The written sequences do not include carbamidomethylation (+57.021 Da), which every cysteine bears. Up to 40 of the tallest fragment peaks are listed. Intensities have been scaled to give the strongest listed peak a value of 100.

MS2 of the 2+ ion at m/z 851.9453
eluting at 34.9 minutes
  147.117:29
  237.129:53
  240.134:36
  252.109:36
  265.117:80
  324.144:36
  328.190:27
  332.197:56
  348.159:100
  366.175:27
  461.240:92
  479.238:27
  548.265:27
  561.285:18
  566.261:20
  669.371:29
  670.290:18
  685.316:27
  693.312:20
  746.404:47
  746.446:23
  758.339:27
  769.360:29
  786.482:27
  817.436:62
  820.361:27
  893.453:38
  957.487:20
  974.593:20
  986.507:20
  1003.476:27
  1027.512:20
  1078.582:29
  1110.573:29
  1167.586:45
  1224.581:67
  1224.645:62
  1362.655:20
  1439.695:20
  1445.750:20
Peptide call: TYTIGGGHVASVVEGQK
Confidence in the match: 99%
PTMs: none
Elemental formula: C74H119N21O25
Calculated mass: 1701.8686 Da
Precursor error: +4.4 ppm
Protein's organism: Mus musculus
Stretches of unproven order: T1-Y2, G7-V9, S11-V13, G15-K17
Annotation: 252.11 = internal GGH; 265.12 = b2; 328.19 = internal VVE; 332.20 = y3; 348.16 = b3-H2O; 461.24 = y4; 479.24 = b10 2+; 669.37 = y14 2+; 746.40 = y7; 769.36 = b8-H2O; 817.44 = y8; 957.49 = b10; 1110.57 = y11; 1224.65 = y13

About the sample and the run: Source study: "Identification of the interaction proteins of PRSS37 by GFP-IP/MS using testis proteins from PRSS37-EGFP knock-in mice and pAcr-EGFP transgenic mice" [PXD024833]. Biological source: Mus musculus. Experimental condition: material: testis; genotype: PRSS37-EGFP knock-in heterozygous; extract: anti-GFP immunoprecipitation. Protease: trypsin. The instrument in this experiment was TripleTOF 5600.